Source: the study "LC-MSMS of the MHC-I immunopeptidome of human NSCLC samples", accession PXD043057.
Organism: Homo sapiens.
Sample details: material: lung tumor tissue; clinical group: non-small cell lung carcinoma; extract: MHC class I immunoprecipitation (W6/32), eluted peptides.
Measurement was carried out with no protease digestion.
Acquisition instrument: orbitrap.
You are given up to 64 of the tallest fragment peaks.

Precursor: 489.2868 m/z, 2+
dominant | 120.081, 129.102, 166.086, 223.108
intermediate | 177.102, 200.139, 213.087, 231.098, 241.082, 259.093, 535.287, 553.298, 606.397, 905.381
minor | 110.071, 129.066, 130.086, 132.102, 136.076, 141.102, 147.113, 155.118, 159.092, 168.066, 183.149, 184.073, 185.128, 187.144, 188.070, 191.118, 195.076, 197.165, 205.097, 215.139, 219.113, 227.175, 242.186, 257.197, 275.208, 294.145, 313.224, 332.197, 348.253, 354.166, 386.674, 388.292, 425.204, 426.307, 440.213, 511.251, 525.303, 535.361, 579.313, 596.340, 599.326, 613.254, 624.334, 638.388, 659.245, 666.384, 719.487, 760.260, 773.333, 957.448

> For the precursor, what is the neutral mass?
Take the m/z, subtract 1.00728, multiply what remains by 2, and you get 976.559 Da.

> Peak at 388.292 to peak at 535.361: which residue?
The residue matching the gap of 147.069 is phenylalanine (F), residue mass 147.068.

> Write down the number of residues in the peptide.
8 residues in total.

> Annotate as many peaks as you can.
147.113 is y1+, 275.208 is y2+, 388.292 is y3+, 535.361 is y4+, 606.397 is y5+, 719.487 is y6+, 259.093 is b2+, 129.102 is y1-H2O+, 130.086 is y1-NH3+, 257.197 is y2-H2O+, 241.082 is b2-H2O+, 354.166 is b3-H2O+, 425.204 is b4-H2O+, 231.098 is a2+, 332.197 is IAF internal, 120.081 is immonium F

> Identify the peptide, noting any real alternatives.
{"EEIAFLKK": "99%"}

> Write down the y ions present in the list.
y1, y2, y3, y4, y5 and y6.

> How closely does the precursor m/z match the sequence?
Error -0.3 ppm vs. calculated m/z 489.2869.

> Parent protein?
Vimentin (VIM, P08670), residues 229 to 236; it is shared, with other genes numbering 1.